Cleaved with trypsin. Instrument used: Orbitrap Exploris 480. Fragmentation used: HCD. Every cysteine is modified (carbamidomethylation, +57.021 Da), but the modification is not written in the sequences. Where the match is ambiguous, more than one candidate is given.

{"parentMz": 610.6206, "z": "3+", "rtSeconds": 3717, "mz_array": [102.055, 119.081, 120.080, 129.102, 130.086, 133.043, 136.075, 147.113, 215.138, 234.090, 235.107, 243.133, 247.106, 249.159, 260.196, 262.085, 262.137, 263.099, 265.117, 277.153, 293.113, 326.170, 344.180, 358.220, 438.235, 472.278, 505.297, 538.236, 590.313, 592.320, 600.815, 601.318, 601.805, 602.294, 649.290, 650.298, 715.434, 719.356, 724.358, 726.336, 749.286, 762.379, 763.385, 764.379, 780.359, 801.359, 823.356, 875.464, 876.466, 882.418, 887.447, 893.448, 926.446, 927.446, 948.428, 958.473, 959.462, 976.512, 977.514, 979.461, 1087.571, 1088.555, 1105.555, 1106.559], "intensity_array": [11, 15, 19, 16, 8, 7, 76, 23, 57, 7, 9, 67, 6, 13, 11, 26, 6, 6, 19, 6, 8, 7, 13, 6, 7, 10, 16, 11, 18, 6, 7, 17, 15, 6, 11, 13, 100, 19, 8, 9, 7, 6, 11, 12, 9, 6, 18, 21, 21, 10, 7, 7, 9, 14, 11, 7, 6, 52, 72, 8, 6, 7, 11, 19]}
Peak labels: 147.113 y1 +K; 260.196 y2 +L; 590.313 y6; 719.356 y7 +E; 882.418 y8 +Y; 801.359 b7; 948.428 b8 +F; 129.102 y1-H2O; 130.086 y1-NH3; 438.235 b4-H2O; 102.055 E immonium; 120.080 F immonium; 136.075 Y immonium
Best hit: TPEKTDEFYESAGDLK (0.90)
PTMs: none
Elemental formula: C80H120N18O31
Calculated monoisotopic mass: 1828.8367 Da
Share of listed intensity explained: 22%
Bonds covered: 6 of 15
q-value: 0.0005